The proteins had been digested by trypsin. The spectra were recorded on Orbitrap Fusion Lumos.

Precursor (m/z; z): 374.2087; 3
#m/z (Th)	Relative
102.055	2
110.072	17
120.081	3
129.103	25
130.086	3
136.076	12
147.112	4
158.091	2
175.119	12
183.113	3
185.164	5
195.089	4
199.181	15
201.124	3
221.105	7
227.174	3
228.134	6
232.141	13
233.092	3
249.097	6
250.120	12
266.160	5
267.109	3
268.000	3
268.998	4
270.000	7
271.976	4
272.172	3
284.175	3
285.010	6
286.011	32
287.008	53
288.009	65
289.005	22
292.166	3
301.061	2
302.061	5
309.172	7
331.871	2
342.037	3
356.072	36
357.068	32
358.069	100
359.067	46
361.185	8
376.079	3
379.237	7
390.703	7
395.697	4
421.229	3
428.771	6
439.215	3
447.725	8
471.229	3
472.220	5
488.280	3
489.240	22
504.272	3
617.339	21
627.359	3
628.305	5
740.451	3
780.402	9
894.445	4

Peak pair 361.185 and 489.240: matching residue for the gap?
The separation is 128.055, consistent with glutamine (Q) at residue mass 128.059.

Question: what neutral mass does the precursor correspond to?
The m/z less the proton mass (1.00728), all multiplied by 3, is 1119.604 Da.

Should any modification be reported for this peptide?
Modifications to report: none.

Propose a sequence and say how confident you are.
LLNYKQEGR (prob. 99%)

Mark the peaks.
  102.055 Imm-E
  136.076 Imm-Y
  158.091 y1-NH3
  175.119 y1
  199.181 a2
  227.174 b2
  232.141 y2
  309.172 y5++
  361.185 y3
  390.703 y6++
  439.215 y7-NH3++
  447.725 y7++
  471.229 y4-H2O
  472.220 y4-NH3
  489.240 y4
  617.339 y5
  780.402 y6
  894.445 y7

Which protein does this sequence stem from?
Semenogelin-2 (SEMG2, Q02383), residues 106 to 114.

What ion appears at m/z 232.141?
m/z 232.141, ion y2, the last 2 residues (GR), charge 1+.

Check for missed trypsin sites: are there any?
Number missed: 1, directly after K5.